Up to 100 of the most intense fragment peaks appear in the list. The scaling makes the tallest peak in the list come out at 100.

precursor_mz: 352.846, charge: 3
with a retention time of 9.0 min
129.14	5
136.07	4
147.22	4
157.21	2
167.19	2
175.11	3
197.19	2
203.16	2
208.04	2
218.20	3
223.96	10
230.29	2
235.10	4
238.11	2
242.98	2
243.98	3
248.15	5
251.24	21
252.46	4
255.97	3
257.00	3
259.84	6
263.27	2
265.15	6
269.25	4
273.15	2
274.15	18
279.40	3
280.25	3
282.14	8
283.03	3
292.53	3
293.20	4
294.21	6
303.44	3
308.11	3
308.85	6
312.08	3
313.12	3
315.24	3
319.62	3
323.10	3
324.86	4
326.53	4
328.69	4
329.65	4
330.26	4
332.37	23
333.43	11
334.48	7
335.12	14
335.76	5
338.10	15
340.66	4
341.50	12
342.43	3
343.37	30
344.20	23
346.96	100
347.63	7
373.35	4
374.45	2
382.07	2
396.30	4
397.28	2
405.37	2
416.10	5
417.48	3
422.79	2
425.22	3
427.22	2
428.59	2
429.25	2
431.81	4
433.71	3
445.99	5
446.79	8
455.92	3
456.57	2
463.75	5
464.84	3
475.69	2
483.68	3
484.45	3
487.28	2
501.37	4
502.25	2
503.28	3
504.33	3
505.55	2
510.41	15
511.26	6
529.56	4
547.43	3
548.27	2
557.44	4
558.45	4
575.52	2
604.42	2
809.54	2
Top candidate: (+57.02)-HHNTYVTK
Confidence: favoured
Also possible: H(+57.02)HNTYVTK - outside chance
Localization is not certain.
Precursor neutral mass: 1055.516 Da
Peak assignments, taking the likeliest candidate:
147.22 y1
223.96 b3^2
274.15 b4^2
332.37 b2
510.41 y4
511.26 y4+i
547.43 b4
809.54 b6

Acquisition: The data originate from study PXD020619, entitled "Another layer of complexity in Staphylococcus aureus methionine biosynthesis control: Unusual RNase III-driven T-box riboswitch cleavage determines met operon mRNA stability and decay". The sample comes from Staphylococcus aureus subsp. aureus str. Newman. Sample details: strain: Newman; material: cells; medium: chemically defined medium without methionine; treatment: methionine addition after methionine deprivation; dose: 10 mM methionine; time: 60 min after methionine addition; method: Orbitrap Elite, label-free. Protein cleavage by trypsin. Precursors were fragmented using CID. Fragment masses are of low resolution, good to about 0.5 m/z.